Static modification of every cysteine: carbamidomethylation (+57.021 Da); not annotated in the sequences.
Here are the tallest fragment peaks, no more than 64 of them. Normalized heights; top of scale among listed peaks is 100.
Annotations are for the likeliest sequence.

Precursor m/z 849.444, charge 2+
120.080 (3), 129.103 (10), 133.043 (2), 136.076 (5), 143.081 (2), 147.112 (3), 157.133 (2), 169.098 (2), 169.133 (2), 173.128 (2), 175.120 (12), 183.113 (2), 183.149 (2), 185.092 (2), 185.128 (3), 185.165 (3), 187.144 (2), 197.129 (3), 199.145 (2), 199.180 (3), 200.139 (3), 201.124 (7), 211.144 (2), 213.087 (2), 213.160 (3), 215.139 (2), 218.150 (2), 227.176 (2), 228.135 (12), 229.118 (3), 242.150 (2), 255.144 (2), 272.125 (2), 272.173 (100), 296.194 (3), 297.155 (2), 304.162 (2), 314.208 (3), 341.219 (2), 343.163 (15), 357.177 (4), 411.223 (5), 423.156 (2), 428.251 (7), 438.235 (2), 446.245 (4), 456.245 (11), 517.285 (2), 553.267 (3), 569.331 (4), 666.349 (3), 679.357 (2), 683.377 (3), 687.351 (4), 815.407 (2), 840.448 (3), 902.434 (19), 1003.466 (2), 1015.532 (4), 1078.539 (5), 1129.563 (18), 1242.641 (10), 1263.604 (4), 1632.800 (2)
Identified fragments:
175.120	y1
272.173	y2
687.351	y7
815.407	y8
902.434	y9
1015.532	y10
1129.563	y11
1242.641	y12
228.135	b3
343.163	b4
456.245	b5
569.331	b6
683.377	b7
255.144	y2-17
438.235	b5-18
666.349	b7-17
200.139	a3
428.251	a5
840.448	precursor-18^2
143.081	internal AA
173.128	internal IS-28
183.113	internal IS-18
185.092	internal DP-28
199.180	internal II-28
201.124	internal IS
213.087	internal DP
227.176	internal II
229.118	internal DI
272.125	internal GVD
341.219	internal IIN
Candidates:
* AGVDIINISQGTAADPR, 99%
Mods: none
Elemental formula: C71H120N22O26
Share of listed intensity explained: 72%
Backbone bonds with an ion: 10 of 16
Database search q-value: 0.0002
Source protein: Subtilisin BL (SRIMR7_10660, A0ABY3YZ70)
Protein positions: 157-173
Taxon: Streptomyces rimosus
Neutral mass: 1696.873 Da
Order not shown by the fragments: A1-V3, G11-D15

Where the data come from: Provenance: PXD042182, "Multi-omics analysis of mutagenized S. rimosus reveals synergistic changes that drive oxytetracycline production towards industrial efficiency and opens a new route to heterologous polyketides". The sample was taken from Streptomyces rimosus subsp. rimosus. Protease used: trypsin. Recorded on Q Exactive HF. Peaks come from MaxQuant's processed lists, in which most multiply charged fragments are given as 1+.